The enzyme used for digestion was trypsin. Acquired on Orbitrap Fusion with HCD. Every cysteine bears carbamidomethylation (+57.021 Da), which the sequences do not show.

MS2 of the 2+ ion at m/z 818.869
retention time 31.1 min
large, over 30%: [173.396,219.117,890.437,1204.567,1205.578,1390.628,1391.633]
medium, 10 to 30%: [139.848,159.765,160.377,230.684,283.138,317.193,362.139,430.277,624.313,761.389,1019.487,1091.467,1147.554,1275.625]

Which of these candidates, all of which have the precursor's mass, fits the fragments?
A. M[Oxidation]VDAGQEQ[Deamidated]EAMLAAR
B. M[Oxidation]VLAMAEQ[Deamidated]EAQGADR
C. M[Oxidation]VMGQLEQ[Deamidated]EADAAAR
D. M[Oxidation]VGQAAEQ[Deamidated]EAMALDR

A: M[Oxidation]VDAGQEQ[Deamidated]EAMLAAR. Matches (b and y ions) = 10 for A, 2 for B, 2 for C and 1 for D.

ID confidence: high, 98%
Annotation: [(219.117, "a2"), (317.193, "y3"), (362.139, "b3"), (430.277, "y4"), (761.389, "y7"), (890.437, "y8"), (1019.487, "y9"), (1147.554, "y10"), (1204.567, "y11"), (1205.578, "y11 isotope"), (1275.625, "y12"), (1390.628, "y13"), (1391.633, "y13 isotope")]